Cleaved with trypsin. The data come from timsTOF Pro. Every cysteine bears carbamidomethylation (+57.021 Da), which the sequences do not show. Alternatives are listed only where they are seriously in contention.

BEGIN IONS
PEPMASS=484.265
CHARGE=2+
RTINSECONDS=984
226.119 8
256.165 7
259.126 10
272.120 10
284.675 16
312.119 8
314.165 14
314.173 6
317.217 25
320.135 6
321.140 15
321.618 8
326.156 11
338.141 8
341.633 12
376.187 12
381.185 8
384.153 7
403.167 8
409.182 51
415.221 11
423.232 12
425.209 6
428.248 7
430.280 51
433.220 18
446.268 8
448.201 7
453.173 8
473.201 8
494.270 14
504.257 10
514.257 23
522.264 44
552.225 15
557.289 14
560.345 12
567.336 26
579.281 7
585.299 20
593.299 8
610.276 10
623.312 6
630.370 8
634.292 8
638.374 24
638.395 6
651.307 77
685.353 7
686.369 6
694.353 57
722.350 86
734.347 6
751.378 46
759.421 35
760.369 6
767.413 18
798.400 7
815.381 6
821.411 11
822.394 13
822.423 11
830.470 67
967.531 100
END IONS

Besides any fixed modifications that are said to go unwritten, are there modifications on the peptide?
Modifications to report: none.

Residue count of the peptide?
9 residues long.

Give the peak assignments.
{"317.217": "y3", "320.135": "b3-H2O", "326.156": "b6++", "338.141": "b3", "381.185": "a4", "409.182": "b4", "428.248": "y4-H2O", "446.268": "y4", "494.270": "a5", "504.257": "b5-H2O", "522.264": "b5", "623.312": "a6", "630.370": "y6", "651.307": "b6", "694.353": "a7", "722.350": "b7", "759.421": "y7", "821.411": "b8", "830.470": "y8"}

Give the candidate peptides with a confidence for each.
HAEAIEAVK
Confidence: 99%

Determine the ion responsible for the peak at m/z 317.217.
The signal at m/z 317.217 is annotated y3: the last 3 residues (AVK), charge 1+.

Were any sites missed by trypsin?
No site was missed.